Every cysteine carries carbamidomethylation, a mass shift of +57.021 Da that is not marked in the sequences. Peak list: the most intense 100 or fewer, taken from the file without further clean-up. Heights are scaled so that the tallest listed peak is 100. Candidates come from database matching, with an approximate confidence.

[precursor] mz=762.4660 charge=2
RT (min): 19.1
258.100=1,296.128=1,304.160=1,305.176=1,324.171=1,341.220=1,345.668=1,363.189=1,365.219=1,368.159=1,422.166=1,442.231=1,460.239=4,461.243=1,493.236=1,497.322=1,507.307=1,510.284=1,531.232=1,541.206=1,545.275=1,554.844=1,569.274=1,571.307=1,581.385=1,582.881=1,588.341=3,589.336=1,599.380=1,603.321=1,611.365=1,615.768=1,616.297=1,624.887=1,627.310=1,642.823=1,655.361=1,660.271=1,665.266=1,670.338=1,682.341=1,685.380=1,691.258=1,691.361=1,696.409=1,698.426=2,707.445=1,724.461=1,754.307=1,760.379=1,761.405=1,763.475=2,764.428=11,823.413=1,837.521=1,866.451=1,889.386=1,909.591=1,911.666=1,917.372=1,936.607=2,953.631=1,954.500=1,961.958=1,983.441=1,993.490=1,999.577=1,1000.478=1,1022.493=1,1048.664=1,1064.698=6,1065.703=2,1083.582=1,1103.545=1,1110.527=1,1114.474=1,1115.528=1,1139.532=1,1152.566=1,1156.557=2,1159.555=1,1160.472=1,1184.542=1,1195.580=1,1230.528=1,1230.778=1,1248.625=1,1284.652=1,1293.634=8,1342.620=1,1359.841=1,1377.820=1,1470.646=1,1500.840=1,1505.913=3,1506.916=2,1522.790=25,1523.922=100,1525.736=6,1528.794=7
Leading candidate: RLQVNLLVKPSEK
Reliability: uncertain
What each peak is: parent+ 1523.922, b9+ 1064.698, y4+ 460.239, y5+ 588.341, b8+ 936.607, b9+ M+1 1065.703, y4+ M+1 461.243, b12+ 1377.820, y5-NH3+ 571.307, y4-H2O+ 442.231, b10++ 581.385, b11++ 624.887, b11-H2O+ 1230.778, b4+ 497.322, b5+ 611.365, b7+ 837.521, y10-H2O++ 554.844, y3+ 363.189
Likely interfering peptide: TEHYEEQIEAFK (2+), giving y3+ 365.219, b3+ 368.159, y8+ 993.490, y9+ 1156.557, b10+ 1230.528

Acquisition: The sample was obtained from Homo sapiens. Proteins were subjected to digestion with trypsin. Recorded on maXis.